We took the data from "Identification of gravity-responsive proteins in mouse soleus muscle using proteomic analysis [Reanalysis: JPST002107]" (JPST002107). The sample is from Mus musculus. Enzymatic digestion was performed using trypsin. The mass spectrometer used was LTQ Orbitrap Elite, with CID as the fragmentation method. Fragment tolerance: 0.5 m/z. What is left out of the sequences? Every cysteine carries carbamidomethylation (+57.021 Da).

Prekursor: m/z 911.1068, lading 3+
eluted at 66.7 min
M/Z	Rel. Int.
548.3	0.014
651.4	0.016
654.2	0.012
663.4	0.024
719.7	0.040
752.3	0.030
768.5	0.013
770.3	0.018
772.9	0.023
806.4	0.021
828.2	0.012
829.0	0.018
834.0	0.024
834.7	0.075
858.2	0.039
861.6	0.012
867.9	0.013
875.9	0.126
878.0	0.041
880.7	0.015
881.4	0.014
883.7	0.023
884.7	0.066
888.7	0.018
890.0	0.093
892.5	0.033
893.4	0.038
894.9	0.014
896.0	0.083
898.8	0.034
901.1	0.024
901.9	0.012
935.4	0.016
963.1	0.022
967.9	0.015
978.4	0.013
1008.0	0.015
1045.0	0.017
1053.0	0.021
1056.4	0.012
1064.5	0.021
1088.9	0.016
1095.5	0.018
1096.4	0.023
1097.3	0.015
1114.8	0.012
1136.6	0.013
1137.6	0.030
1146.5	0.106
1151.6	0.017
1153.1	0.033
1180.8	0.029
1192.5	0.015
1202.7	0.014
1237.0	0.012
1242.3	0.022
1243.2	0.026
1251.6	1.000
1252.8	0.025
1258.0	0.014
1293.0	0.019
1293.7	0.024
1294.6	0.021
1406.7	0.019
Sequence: TKPIWTRN[Deamidated]PDDITQEEYGEFYK
Confidence: more likely than not
Competing matches: nothing close
Neutral mass: 2730.299 Da
Annotation:
y6	806.4
b7	883.7
b15-H2O^2	890.0
y8	1064.5
y18^2	1146.5
y20^2	1251.6